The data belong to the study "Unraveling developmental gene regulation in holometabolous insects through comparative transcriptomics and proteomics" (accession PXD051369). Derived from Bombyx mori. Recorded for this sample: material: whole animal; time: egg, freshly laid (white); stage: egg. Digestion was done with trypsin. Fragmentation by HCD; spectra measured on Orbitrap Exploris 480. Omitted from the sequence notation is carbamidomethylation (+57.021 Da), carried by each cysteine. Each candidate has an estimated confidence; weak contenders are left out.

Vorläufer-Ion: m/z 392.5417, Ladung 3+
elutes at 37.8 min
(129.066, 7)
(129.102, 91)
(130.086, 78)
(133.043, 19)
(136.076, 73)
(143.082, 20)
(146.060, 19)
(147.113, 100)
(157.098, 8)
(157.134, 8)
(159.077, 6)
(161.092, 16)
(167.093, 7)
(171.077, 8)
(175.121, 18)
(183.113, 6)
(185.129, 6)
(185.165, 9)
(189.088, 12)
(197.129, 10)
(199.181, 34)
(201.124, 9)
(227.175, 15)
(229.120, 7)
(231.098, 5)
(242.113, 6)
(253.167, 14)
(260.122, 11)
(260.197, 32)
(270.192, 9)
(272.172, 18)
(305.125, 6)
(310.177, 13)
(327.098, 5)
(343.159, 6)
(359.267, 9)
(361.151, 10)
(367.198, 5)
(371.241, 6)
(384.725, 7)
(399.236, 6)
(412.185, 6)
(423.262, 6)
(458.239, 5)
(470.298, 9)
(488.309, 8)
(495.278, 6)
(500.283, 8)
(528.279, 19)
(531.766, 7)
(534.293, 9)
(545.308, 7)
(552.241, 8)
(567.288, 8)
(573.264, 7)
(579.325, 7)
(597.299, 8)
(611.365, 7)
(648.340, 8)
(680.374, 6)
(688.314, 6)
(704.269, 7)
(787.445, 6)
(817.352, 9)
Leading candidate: IREECEVLK (confidence 0.99)
Calculated monoisotopic mass: 1174.6016 Da
Mass error: +1.4 ppm
Bonds covered: 8 of 8
Neutral mass: 1174.603 Da
Residues the ladder does not order: none
Peak identities:
129.102  y1-H2O
130.086  y1-NH3
133.043  Imm-C(cam)
147.113  y1
253.167  b2-NH3
260.197  y2
270.192  b2
359.267  y3
371.241  a3
399.236  b3
470.298  y4-H2O
488.309  y4
500.283  a4
528.279  b4
531.766  y8 2+
648.340  y5
688.314  b5
817.352  b6